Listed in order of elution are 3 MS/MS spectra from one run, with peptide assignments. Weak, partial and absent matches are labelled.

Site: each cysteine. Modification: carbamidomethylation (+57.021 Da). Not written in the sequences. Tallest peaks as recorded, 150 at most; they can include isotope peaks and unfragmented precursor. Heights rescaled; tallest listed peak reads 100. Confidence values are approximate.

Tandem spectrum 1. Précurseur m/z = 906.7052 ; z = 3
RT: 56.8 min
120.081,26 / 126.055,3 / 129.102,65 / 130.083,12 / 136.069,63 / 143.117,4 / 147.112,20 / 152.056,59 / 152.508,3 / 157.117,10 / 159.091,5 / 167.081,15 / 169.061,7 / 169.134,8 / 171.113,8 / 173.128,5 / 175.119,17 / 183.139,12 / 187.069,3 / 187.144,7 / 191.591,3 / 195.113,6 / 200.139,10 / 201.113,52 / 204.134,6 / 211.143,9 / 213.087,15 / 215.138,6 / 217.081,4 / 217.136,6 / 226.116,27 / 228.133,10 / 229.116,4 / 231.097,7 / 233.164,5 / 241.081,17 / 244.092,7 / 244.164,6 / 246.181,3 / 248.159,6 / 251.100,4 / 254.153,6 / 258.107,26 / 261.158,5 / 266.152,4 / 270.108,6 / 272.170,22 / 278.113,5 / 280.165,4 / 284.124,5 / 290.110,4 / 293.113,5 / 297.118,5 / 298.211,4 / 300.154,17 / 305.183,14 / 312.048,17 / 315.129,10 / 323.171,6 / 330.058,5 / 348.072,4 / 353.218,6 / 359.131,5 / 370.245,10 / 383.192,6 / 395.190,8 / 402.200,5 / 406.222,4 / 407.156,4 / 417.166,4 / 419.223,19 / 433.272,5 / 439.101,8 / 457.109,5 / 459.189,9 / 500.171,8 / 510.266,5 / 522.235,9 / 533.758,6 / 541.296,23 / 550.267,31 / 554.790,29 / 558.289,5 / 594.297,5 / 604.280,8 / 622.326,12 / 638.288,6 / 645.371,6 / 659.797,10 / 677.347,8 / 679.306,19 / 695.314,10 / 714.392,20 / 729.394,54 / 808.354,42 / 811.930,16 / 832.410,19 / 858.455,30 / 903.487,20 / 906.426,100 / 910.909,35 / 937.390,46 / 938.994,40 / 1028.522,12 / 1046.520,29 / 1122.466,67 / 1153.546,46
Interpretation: KLQQFS(+79.97)PLS(+79.97)DYEGQEEEMNGTK
Confidence: fair, 65%
Alternative assignments: KLQQFS(+79.97)PLSDY(+79.97)EGQEEEMNGTK [speculative, 30%]
The peaks do not settle the modification site.
Interpreted peaks under the best match: 147.112 y1 +K, 248.159 y2 +T, 305.183 y3 +G, 419.223 y4 +N, 550.267 y5 +M, 679.306 y6 +E, 808.354 y7 +E, 937.390 y8 +E, 1122.466 y10 +GQ, 370.245 b3 +KLQ, 645.371 b5 +QF, 129.102 y1-H2O, 130.083 y1-NH3, 402.200 y4-NH3, 201.113 y4-H2O++, 353.218 b3-NH3, 714.392 b6-H3PO4, 406.222 b7-H3PO4++, 297.118 internal EGQ-H2O, 315.129 internal EGQ, 120.081 F immonium

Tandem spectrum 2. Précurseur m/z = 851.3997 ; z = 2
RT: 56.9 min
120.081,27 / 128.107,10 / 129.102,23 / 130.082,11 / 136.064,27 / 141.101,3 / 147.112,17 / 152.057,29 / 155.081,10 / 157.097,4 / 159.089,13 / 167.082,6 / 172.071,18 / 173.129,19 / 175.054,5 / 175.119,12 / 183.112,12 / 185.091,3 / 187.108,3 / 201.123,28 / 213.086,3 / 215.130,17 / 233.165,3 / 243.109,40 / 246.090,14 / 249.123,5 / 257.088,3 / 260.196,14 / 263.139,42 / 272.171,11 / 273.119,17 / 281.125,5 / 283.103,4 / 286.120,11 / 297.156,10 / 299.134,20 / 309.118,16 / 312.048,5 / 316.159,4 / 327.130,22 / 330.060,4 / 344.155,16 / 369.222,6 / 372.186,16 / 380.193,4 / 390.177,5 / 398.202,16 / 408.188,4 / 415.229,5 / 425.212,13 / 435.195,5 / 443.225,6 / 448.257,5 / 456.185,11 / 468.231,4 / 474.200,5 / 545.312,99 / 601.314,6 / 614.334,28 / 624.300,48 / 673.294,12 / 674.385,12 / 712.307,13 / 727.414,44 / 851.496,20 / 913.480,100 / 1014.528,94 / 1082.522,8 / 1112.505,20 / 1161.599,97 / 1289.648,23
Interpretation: VTNGAFTGEIS(+79.97)PGMIK
Confidence: firm, 99%
Alternative assignments: nothing close
Mods: phosphorylation on S11; Monoisotopic mass: 1700.7845 Da; Matched intensity: 64%; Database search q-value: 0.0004
Interpreted peaks: 147.112 y1 +K, 260.196 y2 +I, 448.257 y4 +GM, 545.312 y5 +P, 712.307 y6 +S(+79.97), 1112.505 y10, 201.123 b2 +VT, 372.186 b4 +NG, 443.225 b5 +A, 129.102 y1-H2O, 614.334 y6-H3PO4, 727.414 y7-H3PO4, 913.480 y9-H3PO4, 1014.528 y10-H3PO4, 1161.599 y11-H3PO4, 1289.648 y13-H3PO4, 183.112 b2-H2O, 297.156 b3-H2O, 425.212 b5-H2O, 173.129 a2, 415.229 a5, 155.081 internal PG, 172.071 internal NG, 243.109 internal NGA, 249.123 internal FT, 273.119 internal TNG, 286.120 internal PGM, 344.155 internal TNGA, 390.177 internal NGAF, 120.081 F immonium

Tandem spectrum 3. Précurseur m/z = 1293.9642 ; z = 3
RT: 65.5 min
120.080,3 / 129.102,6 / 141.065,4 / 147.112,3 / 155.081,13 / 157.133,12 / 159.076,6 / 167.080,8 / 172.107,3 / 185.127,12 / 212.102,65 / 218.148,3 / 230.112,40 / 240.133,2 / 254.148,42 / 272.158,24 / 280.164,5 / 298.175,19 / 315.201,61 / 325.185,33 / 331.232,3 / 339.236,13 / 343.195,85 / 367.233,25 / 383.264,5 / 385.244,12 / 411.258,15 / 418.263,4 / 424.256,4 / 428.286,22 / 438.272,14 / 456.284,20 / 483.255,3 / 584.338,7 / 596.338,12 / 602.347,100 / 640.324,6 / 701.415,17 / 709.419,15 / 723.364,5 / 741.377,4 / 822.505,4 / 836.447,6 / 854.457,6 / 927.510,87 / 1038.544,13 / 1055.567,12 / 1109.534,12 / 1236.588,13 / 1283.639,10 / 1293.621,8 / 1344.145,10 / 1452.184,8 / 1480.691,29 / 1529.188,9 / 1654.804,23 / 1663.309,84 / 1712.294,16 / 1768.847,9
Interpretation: ASAILPGVLGSETLSNEVFQES(+79.97)EEEKQPEVPSSLAK
Confidence: tentative, 60%
Alternative assignments: ASAILPGVLGSETLS(+79.97)NEVFQESEEEKQPEVPSSLAK [speculative, 15%]; ASAILPGVLGSET(+79.97)LSNEVFQESEEEKQPEVPSSLAK [speculative, 10%]; something unlisted [speculative, 15%]
The peaks do not settle the modification site.
Interpreted peaks under the best match: 147.112 y1 +K, 218.148 y2 +A, 331.232 y3 +L, 418.263 y4 +S, 602.347 y6 +PS, 701.415 y7 +V, 927.510 y9 +PE, 1055.567 y10 +Q, 159.076 b2 +AS, 230.112 b3 +A, 343.195 b4 +I, 456.284 b5 +L, 709.419 b8 +PGV, 822.505 b9 +L, 129.102 y1-H2O, 584.338 y6-H2O, 1038.544 y10-NH3, 1768.847 y16-H3PO4, 1344.145 y24-H3PO4++, 1452.184 y26-H3PO4++, 1480.691 y27-H3PO4++, 141.065 b2-H2O, 212.102 b3-H2O, 325.185 b4-H2O, 438.272 b5-H2O, 315.201 a4, 428.286 a5, 155.081 internal PG, 157.133 internal AI-CO, 185.127 internal AI, 254.148 internal PGV, 272.158 internal SAI, 367.233 internal LPGV, 385.244 internal SAIL, 424.256 internal PGVLG, 483.255 internal EKQP, 120.080 F immonium

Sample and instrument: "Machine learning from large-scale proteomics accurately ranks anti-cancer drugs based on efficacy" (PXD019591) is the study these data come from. Sample species: Homo sapiens. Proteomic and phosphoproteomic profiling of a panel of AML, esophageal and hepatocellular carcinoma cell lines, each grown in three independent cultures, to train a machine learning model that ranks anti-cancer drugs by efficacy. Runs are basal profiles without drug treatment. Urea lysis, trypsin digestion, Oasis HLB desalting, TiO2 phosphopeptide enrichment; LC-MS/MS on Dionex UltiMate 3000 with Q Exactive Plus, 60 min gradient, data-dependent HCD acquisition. Sample details: material: cancer cell line. enzyme=trypsin. MS/MS acquired on Q Exactive Plus.